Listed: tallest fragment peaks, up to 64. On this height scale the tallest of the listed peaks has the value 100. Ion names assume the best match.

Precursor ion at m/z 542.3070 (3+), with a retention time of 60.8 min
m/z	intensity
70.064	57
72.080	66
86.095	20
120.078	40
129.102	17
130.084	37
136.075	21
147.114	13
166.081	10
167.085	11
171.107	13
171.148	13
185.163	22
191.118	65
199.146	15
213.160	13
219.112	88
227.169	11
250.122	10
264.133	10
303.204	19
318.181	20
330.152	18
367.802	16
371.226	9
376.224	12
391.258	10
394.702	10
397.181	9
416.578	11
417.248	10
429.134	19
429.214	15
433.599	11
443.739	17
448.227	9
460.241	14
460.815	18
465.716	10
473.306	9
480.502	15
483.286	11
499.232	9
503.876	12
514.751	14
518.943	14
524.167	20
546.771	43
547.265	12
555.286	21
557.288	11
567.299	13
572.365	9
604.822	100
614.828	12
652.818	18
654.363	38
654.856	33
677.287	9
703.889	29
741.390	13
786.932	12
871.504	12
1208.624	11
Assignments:
147.114 → y1
303.204 → y3
473.306 → y5
555.286 → y12^2
1208.624 → y13
604.822 → y13^2
703.889 → y15^2
219.112 → b2
318.181 → b3
417.248 → b4
129.102 → y1-H2O
130.084 → y1-NH3
546.771 → y12-NH3^2
191.118 → a2
72.080 → imm. V
86.095 → imm. L/I
120.078 → imm. F
Ranking: {"AFVVVGDGNGHVGLGVK": "90%"}
Chemical formula: C73H117N21O21 | Bond coverage: 7 of 16 | Measured neutral mass: 1623.899 Da

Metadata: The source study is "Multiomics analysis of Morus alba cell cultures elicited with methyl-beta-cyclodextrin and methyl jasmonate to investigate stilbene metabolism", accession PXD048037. This sample is of Morus alba origin. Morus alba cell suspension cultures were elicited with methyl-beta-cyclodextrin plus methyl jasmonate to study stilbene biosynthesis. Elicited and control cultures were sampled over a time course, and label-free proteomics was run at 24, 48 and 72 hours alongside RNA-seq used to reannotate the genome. Lyophilized cells washed, phenol protein extraction, methanol/ammonium acetate precipitation, trypsin digestion, C18 cleanup; Agilent 1290 UHPLC with AdvanceBio Peptide mapping column, 3-40% ACN gradient, 6550 iFunnel Q-TOF, Auto MS/MS top 20, label-free. Recorded for this sample: material: suspension culture cells; extract: total protein, phenol extraction, tryptic digest. Digestion protease: trypsin. The peptide ions were fragmented by CID; the mass spectrometer was 6550 iFunnel Q-TOF LC/MS.